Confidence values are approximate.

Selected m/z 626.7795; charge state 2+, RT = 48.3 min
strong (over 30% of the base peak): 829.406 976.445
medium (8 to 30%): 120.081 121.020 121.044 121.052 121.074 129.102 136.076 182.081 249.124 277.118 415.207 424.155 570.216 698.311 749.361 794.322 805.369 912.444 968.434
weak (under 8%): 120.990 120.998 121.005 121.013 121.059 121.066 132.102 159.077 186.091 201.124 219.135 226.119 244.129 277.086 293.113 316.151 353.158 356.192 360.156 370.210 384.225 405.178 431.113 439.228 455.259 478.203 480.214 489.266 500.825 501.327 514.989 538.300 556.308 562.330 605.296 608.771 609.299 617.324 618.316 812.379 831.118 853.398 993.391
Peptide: FEM[Oxidation]PNENDKL
Posterior probability: 98%
Modified residues: oxidation on M3; Elemental formula: C53H81N13O20S; Monoisotopic mass: 1251.5442 Da; Matched intensity: 53%; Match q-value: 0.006; Species: Homo sapiens; Precursor neutral mass: 1251.544 Da; Order not fixed by the main ion series: F1-E2, P4-N5, N7-K9
Interpreted peaks: immonium F = 120.081 | y(1) = 132.102 | DK internal = 244.129 | a(2) = 249.124 | EM[Oxidation] internal = 277.086 | b(2) = 277.118 | b(3)-CH4SO = 360.156 | y(7)++ = 415.207 | b(3) = 424.155 | y(8)-NH3++ = 480.214 | y(4) = 489.266 | PNEND internal = 570.216 | y(5) = 618.316 | PNENDK internal = 698.311 | y(7)-NH3 = 812.379 | y(7) = 829.406 | y(8)-CH4SO = 912.444 | y(8) = 976.445

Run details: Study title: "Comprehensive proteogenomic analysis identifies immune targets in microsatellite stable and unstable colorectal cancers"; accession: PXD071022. Sample organism: Homo sapiens. Protease: none. The mass spectrometer was Orbitrap Ascend.